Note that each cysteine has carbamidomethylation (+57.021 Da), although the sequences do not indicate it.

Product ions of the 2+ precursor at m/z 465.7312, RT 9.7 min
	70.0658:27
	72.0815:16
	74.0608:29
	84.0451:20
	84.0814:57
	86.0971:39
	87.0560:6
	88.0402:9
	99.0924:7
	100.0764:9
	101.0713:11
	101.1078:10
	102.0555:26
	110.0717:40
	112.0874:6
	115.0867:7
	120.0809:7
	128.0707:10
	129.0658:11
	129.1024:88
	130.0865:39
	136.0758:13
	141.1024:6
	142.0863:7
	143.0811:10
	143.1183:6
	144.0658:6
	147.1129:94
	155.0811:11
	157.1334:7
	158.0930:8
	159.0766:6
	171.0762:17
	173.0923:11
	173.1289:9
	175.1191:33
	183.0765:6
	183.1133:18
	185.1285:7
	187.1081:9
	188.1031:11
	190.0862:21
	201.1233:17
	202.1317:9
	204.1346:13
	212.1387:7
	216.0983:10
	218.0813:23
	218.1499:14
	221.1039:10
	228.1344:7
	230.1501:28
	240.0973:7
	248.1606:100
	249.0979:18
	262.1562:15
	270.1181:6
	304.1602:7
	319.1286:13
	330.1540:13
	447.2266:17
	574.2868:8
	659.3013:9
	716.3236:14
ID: [-17.0265]-QHEQHIR, probability 0.35
Peak identities:
84.05: a1
86.10: imm. L/I
101.07: imm. Q
102.06: imm. E
110.07: imm. H
112.09: imm. R-17
158.09: y1-17
175.12: y1
221.10: a2
249.10: b2

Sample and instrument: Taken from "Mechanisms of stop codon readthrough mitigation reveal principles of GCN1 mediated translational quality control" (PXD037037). Organisms in this study: Caenorhabditis elegans and Homo sapiens. Proteins were proteolysed with trypsin. Measured on Q Exactive HF (HCD).